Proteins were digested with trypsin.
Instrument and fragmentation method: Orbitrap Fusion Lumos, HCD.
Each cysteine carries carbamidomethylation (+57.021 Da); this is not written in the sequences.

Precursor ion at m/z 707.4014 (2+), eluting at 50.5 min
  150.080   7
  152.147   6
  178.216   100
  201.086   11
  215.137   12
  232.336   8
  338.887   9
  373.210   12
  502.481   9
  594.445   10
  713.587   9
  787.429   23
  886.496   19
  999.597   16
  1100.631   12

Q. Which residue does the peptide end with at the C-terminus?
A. Lysine [K].

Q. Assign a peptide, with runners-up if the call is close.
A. AEITLVATK[+114.0429]PEK - high

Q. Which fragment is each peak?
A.
  201.086 b2
  373.210 y3
  787.429 y6
  886.496 y7
  999.597 y8
  1100.631 y9

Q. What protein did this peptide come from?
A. Coatomer subunit gamma-2 (COPG2, Q9UBF2), residues 591 to 602.

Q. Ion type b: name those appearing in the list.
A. b2.